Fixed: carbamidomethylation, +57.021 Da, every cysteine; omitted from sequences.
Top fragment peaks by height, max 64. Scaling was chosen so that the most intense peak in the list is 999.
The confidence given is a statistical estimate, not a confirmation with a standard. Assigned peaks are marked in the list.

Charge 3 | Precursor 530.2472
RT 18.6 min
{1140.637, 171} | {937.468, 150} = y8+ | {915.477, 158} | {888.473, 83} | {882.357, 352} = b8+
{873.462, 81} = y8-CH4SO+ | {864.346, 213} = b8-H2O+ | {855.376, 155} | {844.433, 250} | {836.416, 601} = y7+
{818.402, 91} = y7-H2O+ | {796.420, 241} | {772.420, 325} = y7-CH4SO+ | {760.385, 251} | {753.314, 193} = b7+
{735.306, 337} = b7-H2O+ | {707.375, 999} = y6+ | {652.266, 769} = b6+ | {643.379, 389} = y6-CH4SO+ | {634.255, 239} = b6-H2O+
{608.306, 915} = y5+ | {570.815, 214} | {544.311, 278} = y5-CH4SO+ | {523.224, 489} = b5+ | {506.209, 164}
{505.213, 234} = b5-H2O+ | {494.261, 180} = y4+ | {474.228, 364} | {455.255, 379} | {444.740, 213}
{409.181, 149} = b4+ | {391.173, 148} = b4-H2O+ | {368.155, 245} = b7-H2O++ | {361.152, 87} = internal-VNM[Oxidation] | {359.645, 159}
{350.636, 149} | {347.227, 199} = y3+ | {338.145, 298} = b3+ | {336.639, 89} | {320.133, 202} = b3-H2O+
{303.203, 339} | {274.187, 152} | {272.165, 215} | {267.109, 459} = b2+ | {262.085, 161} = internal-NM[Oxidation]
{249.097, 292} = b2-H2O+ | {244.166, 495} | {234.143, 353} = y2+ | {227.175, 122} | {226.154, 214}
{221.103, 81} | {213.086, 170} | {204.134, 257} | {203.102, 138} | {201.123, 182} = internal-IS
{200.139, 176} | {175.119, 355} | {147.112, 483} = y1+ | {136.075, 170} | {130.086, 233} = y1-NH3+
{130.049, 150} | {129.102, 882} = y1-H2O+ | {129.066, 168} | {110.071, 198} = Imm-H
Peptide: EHAANETEVNM[Oxidation]ISK, 0.99
Modified residues: oxidation on M11
Formula: C64H105N19O26S
Calculated mass: 1587.7199 Da
Error: -0.1 ppm
Intensity explained: 65%
Protein match: Dipeptidyl peptidase 3 (100117644, A0A7M7H393)
Species: Nasonia vitripennis
Observed mass: 1587.720 Da

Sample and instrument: The sample was prepared from Nasonia vitripennis. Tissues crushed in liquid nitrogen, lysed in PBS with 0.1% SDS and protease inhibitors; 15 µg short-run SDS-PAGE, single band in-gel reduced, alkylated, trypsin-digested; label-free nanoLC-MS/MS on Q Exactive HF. Digested with trypsin. For these measurements the instrument was Q Exactive HF.